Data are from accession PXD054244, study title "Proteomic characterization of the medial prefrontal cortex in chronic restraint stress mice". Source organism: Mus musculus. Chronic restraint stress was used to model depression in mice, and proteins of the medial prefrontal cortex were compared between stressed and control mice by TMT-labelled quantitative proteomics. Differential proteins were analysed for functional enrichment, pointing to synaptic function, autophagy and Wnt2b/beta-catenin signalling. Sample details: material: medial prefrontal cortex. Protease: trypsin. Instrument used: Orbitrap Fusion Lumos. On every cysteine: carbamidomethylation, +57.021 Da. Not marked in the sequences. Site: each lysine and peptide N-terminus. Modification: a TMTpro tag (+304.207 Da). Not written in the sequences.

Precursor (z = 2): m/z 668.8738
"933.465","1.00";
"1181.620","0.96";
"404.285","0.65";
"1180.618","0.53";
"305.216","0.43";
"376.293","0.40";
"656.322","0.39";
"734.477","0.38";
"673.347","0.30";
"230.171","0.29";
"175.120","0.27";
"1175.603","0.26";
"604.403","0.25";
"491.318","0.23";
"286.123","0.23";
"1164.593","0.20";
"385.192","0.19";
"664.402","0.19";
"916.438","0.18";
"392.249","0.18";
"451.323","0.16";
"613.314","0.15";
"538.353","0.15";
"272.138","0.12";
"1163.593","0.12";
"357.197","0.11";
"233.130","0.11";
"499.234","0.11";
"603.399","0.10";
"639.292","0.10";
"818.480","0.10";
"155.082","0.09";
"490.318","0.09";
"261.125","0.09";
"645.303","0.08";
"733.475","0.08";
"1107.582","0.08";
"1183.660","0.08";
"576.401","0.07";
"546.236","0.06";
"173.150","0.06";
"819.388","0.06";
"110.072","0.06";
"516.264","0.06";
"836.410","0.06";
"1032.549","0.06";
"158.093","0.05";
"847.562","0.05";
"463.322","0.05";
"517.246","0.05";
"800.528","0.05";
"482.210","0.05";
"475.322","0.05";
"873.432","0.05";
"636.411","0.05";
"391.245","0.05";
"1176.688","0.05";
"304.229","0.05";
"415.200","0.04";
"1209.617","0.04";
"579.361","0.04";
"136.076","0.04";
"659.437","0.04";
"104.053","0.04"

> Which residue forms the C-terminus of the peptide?
R = arginine.

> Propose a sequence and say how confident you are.
1. VPYPGMVNR, probability 99%

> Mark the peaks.
M immonium	104.053
Y immonium	136.076
y1-NH3+	158.093
y1+	175.120
y2-NH3+	272.138
int(PGM)	286.123
intact tag	305.216
a1+	376.293
int(PGMV)	385.192
b1+	404.285
int(PYPG)	415.200
int(PGMVN)	499.234
int(PYPGM)	546.236
a3+	636.411
y6-NH3+	656.322
b3+	664.402
y6+	673.347
b5+	818.480
y7-NH3+	819.388
y7+	836.410
y8-NH3+	916.438
y8+	933.465

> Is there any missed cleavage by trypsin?
Missed cleavages: none.